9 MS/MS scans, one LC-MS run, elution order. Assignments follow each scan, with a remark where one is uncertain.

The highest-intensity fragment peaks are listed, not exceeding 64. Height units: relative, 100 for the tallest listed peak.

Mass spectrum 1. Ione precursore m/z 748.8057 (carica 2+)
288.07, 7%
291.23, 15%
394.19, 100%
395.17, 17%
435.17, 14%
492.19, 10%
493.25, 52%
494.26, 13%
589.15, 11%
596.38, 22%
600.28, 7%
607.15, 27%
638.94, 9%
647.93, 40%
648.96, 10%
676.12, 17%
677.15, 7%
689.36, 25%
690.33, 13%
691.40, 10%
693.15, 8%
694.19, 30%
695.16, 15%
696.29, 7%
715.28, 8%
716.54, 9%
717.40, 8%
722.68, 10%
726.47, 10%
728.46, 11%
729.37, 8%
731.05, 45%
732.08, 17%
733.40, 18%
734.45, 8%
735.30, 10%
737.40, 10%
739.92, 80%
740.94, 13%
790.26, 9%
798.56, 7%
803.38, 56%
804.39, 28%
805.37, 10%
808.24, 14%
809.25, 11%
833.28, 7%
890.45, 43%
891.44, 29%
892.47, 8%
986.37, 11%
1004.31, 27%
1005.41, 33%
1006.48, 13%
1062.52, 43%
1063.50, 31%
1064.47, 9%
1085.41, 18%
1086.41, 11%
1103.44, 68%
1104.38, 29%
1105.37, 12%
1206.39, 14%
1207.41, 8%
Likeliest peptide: DSCQ[+0.9840]GDSGGPVVCSGK [90%]
Interpreted peaks: b3-H2O at 288.07 | y3 at 291.23 | y4 at 394.19 | y4 isotope at 395.17 | b4 at 435.17 | b5 at 492.19 | y5 at 493.25 | y5 isotope at 494.26 | b6-H2O at 589.15 | y13++ at 596.38 | b6 at 607.15 | y14++ at 647.93 | b7-H2O at 676.12 | y7 at 689.36 | y7 isotope at 690.33 | b7 at 694.19 | b7 isotope at 695.16 | precursor-H2O++ at 739.92 | b9-H2O at 790.26 | y9 at 803.38 | y9 isotope at 804.39 | b9 at 808.24 | y10 at 890.45 | y10 isotope at 891.44 | b11-H2O at 986.37 | b11 at 1004.31 | y11 at 1005.41 | y11 isotope at 1006.48 | y12 at 1062.52 | y12 isotope at 1063.50 | b12-H2O at 1085.41 | b12 at 1103.44 | b12 isotope at 1104.38 | b13 at 1206.39 | b13 isotope at 1207.41

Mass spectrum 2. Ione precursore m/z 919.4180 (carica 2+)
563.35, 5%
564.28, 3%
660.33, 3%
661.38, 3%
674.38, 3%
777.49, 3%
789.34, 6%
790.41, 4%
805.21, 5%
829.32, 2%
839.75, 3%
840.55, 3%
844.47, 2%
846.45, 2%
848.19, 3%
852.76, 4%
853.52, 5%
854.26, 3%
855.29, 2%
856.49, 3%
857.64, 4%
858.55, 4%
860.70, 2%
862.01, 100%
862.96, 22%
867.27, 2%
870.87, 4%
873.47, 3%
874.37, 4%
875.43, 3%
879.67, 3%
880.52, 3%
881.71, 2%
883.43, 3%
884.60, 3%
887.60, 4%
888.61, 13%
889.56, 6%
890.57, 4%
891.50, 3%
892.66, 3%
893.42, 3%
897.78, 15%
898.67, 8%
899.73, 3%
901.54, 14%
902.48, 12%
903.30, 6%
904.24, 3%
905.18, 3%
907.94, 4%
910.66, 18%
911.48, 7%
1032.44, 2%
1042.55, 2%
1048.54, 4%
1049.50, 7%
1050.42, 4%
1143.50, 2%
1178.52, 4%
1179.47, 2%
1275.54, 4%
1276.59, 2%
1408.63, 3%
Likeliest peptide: DTGRTEEQ[+0.9840]PMEVSVCR [45%]
Interpreted peaks: y5 at 563.35 | b6 at 660.33 | y6-H2O at 674.38 | b7 at 789.34 | y15++ at 862.01 | precursor-H2O++ at 910.66 | y9-NH3 at 1032.44 | y9 at 1049.50 | y9 isotope at 1050.42 | y10 at 1178.52 | y10 isotope at 1179.47 | b11 at 1275.54 | b11 isotope at 1276.59 | y12 at 1408.63

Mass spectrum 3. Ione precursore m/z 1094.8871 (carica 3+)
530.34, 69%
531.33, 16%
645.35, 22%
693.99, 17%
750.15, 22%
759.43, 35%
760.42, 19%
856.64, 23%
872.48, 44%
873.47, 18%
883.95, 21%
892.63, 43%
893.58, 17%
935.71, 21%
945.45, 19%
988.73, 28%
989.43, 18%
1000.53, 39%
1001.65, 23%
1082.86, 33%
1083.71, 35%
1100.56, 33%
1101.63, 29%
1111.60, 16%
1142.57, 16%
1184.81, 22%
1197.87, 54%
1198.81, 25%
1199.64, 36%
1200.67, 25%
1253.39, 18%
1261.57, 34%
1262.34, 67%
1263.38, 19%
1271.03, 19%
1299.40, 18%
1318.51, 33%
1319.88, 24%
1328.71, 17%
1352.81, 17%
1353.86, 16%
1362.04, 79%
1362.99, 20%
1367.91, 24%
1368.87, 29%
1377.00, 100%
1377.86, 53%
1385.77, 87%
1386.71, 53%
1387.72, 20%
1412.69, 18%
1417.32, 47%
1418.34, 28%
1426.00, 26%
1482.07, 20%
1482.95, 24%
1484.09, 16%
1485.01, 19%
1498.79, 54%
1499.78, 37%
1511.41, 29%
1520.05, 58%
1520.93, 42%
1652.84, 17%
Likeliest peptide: NGFIQSLKDDPSQ(-nh3)SANVLGEAQKLNDSQAPK [45%]; NGFIQSLKDDPSQSAN(-nh3)VLGEAQKLNDSQAPK [25%]
Interpreted peaks (first sequence): y5 at 530.34 | y5 isotope at 531.33 | y6 at 645.35 | y14++ at 750.15 | y7 at 759.43 | y16++ at 856.64 | y8 at 872.48 | y8 isotope at 873.47 | y18++ at 935.71 | y9 at 1000.53 | y9 isotope at 1001.65 | y21++ at 1082.86 | b10-H2O at 1100.56 | y10-NH3 at 1111.60 | y11 at 1199.64 | y11 isotope at 1200.67 | y24++ at 1262.34 | y25++ at 1318.51 | b25++ at 1319.88 | y12 at 1328.71 | y26++ at 1362.04 | b26++ at 1377.00 | y13 at 1385.77 | y13 isotope at 1386.71 | y28++ at 1482.95 | b28++ at 1485.01 | y14 at 1498.79 | y14 isotope at 1499.78 | b29-H2O++ at 1511.41 | b29++ at 1520.05

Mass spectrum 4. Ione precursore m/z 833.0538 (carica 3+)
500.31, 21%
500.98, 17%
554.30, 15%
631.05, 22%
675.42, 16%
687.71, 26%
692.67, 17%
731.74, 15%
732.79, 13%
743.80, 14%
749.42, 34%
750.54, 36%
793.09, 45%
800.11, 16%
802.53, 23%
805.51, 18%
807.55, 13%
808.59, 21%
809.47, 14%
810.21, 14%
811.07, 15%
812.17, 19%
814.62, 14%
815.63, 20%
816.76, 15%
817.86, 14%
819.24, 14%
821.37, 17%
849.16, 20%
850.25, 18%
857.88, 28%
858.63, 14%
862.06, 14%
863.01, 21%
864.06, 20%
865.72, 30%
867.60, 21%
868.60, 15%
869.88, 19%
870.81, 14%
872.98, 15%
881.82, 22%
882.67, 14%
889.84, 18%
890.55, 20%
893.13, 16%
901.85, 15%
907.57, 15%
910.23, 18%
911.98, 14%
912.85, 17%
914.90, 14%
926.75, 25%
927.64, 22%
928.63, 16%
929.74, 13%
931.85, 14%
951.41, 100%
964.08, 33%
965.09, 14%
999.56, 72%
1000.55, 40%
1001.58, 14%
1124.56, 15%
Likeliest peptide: no confident match

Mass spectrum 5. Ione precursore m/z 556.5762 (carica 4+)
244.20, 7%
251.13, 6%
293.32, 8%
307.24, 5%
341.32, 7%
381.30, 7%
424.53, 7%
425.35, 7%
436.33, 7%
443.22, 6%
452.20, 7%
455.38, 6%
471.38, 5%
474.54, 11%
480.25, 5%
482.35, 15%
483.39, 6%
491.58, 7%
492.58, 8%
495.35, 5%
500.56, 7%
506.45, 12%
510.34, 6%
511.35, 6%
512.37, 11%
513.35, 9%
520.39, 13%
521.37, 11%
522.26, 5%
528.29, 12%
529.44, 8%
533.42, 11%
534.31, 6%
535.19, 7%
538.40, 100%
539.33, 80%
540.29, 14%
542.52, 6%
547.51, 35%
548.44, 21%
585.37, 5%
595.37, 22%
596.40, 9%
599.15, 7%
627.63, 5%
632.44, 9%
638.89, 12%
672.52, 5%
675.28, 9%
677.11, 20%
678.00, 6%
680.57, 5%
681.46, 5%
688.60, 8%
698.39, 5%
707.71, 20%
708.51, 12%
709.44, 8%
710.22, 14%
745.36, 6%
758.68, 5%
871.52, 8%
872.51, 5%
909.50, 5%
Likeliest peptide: PVKPELALVYIEYLLTHPK [99%]
Modified residues: none; Elemental formula: C108H171N23O27; Calculated mass: 2222.2715 Da
Interpreted peaks: y2 at 244.20 | b3-H2O at 307.24 | y3 at 381.30 | b9++ at 474.54 | y4 at 482.35 | y4 isotope at 483.39 | b5-H2O at 533.42 | y5 at 595.37 | y5 isotope at 596.40 | y10++ at 638.89 | b12++ at 677.11 | y11++ at 688.60

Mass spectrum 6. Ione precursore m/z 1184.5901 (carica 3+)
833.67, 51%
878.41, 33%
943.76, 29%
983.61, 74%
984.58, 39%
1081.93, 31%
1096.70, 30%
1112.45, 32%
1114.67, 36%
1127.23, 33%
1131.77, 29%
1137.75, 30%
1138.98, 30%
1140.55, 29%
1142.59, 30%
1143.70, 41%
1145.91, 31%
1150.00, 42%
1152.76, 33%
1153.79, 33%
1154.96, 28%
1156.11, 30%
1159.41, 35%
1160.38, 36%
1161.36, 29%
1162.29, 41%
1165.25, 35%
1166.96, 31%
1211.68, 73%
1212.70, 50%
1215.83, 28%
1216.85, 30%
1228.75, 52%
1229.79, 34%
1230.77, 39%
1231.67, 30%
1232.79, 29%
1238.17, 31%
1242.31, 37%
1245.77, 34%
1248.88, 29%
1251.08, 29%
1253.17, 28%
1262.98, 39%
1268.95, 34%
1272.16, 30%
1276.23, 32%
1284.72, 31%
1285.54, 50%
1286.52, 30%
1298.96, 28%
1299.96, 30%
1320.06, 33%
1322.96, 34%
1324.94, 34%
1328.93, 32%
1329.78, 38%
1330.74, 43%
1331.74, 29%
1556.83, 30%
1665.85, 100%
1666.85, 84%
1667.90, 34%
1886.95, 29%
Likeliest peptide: ILNDVQDR(cit)FEVNISELPDEIDISSYIEQTR [35%]; ILN(deam)DVQDRFEVNISELPDEIDISSYIEQTR [20%]; ILNDVQDRFEVN(deam)ISELPDEIDISSYIEQTR [15%]; ILNDVQ(deam)DRFEVNISELPDEIDISSYIEQTR [10%]
Interpreted peaks (first sequence): y14++ at 833.67 | y8 at 983.61 | y8 isotope at 984.58 | y9 at 1096.70 | b19++ at 1114.67 | y10 at 1211.68 | y10 isotope at 1212.70 | b21++ at 1228.75 | b22++ at 1285.54 | y22++ at 1298.96 | b23++ at 1328.93 | b11 at 1330.74 | b11 isotope at 1331.74 | y14 at 1665.85 | y14 isotope at 1666.85 | b16 at 1886.95

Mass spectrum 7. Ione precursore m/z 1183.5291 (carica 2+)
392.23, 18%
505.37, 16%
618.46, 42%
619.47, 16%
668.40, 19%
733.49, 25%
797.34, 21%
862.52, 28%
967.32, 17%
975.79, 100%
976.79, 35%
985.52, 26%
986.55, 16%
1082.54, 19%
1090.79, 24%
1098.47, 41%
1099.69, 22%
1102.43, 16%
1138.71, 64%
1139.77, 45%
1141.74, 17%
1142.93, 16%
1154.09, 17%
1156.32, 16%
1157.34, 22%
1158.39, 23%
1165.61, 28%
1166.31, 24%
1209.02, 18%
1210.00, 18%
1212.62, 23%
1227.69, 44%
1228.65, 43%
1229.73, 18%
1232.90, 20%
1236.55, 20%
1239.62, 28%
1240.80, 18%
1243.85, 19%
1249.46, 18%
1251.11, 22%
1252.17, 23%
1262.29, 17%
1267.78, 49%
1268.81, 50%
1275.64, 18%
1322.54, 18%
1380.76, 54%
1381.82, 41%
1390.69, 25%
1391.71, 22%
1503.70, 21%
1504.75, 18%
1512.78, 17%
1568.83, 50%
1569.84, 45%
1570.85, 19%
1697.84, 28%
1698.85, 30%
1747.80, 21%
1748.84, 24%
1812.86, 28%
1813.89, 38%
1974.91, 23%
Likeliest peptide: GQTEHDEGMLEYLEDIIGCGR isolated at M+1 [90%]
Interpreted peaks: y4 at 392.23 | y5 at 505.37 | y6 at 618.46 | y6 isotope at 619.47 | b6 at 668.40 | y7 at 733.49 | b7 at 797.34 | y8 at 862.52 | y17++ or y9 at 975.79 | b9 at 985.52 | b9 isotope at 986.55 | y19++ at 1090.79 | b10 at 1098.47 | y10 at 1138.71 | y10 isotope at 1139.77 | b11 at 1227.69 | y11 at 1267.78 | y11 isotope at 1268.81 | y12 at 1380.76 | y12 isotope at 1381.82 | b12 at 1390.69 | b12 isotope at 1391.71 | b13 at 1503.70 | b13 isotope at 1504.75 | y14 at 1568.83 | y14 isotope at 1569.84 | y15 at 1697.84 | y15 isotope at 1698.85 | b15 at 1747.80 | b15 isotope at 1748.84 | y16 at 1812.86 | y16 isotope at 1813.89

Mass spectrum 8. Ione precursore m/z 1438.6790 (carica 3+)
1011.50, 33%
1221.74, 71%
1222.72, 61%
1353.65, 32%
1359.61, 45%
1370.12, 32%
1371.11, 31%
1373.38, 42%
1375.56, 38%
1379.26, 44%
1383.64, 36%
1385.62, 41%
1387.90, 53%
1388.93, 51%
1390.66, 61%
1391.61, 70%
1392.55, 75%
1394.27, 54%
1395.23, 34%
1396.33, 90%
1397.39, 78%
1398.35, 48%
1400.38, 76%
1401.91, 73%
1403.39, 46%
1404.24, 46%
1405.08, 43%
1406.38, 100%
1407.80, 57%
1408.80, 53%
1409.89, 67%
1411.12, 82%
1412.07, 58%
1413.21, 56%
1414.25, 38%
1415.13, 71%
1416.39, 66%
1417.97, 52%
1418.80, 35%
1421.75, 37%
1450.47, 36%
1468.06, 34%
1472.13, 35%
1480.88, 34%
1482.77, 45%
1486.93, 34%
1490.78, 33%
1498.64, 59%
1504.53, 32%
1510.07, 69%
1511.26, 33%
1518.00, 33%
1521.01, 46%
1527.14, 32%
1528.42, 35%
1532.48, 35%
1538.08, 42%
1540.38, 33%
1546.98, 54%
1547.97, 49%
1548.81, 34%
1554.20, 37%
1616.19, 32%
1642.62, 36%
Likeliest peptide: GYTLVEYETYKEAQAAMEGLNGQDLMGQPISVDWCFVR isolated at M+2 [50%]; GYTLVEYETYKEAQAAMEGLN[+0.9840]GQDLMGQPISVDWCFVR isolated at M+1 [5%]
Interpreted peaks (first sequence): y8 at 1011.50 | y10 at 1221.74 | y10 isotope at 1222.72

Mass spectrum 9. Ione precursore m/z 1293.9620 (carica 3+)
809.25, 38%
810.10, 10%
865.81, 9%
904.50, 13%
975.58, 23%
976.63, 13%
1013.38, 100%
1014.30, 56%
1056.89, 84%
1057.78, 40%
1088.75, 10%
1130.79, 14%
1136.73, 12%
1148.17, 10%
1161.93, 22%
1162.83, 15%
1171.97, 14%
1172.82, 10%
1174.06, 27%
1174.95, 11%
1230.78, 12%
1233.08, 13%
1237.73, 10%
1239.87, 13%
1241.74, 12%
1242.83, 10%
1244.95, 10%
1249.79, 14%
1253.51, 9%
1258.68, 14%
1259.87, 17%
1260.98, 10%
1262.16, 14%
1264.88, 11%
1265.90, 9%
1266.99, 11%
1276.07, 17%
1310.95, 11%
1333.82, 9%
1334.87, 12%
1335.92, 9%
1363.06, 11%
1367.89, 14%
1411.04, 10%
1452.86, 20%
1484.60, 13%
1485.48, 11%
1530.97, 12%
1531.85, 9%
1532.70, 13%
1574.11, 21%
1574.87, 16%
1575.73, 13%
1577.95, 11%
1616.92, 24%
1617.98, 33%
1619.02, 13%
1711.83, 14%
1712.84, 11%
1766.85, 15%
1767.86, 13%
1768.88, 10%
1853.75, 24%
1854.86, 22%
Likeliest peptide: DIEVTSSPDDSIGCLSFSPPTLPGN[+0.9840]FLIAGSWANDVR isolated at M+1 [90%]
Interpreted peaks: y8 at 904.50 | y9 at 975.58 | y9 isotope at 976.63 | y19++ at 1013.38 | y20++ at 1056.89 | y10 at 1088.75 | y21++ at 1130.79 | y22++ at 1174.06 | y23++ at 1230.78 | b12-H2O at 1241.74 | b12-H2O isotope at 1242.83 | y25++ at 1310.95 | y27++ at 1411.04 | b28++ at 1452.86 | b15 at 1532.70 | y15 or y31++ at 1617.98 | y33++ at 1711.83 | b17 at 1766.85 | b17 isotope at 1767.86

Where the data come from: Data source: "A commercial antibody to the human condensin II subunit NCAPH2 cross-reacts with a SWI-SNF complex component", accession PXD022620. Organism(s): Homo sapiens. Conditions of this sample: extract: on-bead tryptic digest of immunoprecipitate; method: Orbitrap Fusion Lumos, 50 cm C18 column. The peptides result from digestion with trypsin. MS2 fragmentation method: CID. MS2 resolution: low (0.5 m/z tolerance).